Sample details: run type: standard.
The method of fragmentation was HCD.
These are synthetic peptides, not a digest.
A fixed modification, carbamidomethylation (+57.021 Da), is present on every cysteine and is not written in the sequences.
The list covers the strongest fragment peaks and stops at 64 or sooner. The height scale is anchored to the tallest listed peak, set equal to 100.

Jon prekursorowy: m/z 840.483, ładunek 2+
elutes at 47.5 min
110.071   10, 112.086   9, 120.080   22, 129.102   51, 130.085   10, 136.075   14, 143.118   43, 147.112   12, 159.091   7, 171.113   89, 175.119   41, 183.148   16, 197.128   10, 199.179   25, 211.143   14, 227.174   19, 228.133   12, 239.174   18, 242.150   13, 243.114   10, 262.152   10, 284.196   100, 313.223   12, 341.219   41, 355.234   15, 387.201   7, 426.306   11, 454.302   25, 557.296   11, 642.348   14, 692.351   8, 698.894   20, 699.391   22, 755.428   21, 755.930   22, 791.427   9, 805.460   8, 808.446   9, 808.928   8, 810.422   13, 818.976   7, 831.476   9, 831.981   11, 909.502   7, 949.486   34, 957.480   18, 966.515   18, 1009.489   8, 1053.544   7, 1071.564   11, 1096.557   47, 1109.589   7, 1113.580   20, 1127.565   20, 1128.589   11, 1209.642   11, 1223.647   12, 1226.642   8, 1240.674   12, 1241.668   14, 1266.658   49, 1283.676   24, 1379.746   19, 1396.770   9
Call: AVILGIFGTVQYRSR [very strong, 99%]
Modifications: none | Elemental formula: C77H126N22O20 | Explained intensity: 67% | Bonds covered: 10 of 14 | Neutral mass: 1678.951 Da | Stretches of unproven order: A1-V2, V10-R13
Matched peaks:
110.071   10 [unassigned], 112.086   9 [imm R-NH3], 120.080   22 [imm F], 129.102   51 [unassigned], 130.085   10 [unassigned], 136.075   14 [imm Y], 143.118   43 [a2+], 147.112   12 [unassigned], 159.091   7 [unassigned], 171.113   89 [b2+], 175.119   41 [y1+], 183.148   16 [unassigned], 197.128   10 [unassigned], 199.179   25 [internal IL-CO], 211.143   14 [unassigned], 227.174   19 [internal IL], 228.133   12 [internal VQ], 239.174   18 [unassigned], 242.150   13 [unassigned], 243.114   10 [unassigned], 262.152   10 [y2+], 284.196   100 [b3+], 313.223   12 [unassigned], 341.219   41 [unassigned], 355.234   15 [unassigned], 387.201   7 [unassigned], 426.306   11 [a5+], 454.302   25 [b5+], 557.296   11 [y9++], 642.348   14 [y11++], 692.351   8 [y5-NH3+], 698.894   20 [y12++], 699.391   22 [y12++ isotope], 755.428   21 [y13++], 755.930   22 [y13++ isotope], 791.427   9 [y6-NH3+], 805.460   8 [unassigned], 808.446   9 [y6+], 808.928   8 [unassigned], 810.422   13 [unassigned], 818.976   7 [unassigned], 831.476   9 [precursor-H2O++], 831.981   11 [precursor-NH3++], 909.502   7 [y7+], 949.486   34 [y8-NH3+], 957.480   18 [unassigned], 966.515   18 [y8+], 1009.489   8 [unassigned], 1053.544   7 [unassigned], 1071.564   11 [unassigned], 1096.557   47 [y9-NH3+], 1109.589   7 [unassigned], 1113.580   20 [y9+], 1127.565   20 [unassigned], 1128.589   11 [unassigned], 1209.642   11 [y10-NH3+], 1223.647   12 [unassigned], 1226.642   8 [y10+], 1240.674   12 [unassigned], 1241.668   14 [unassigned], 1266.658   49 [y11-NH3+], 1283.676   24 [y11+], 1379.746   19 [y12-NH3+], 1396.770   9 [y12+]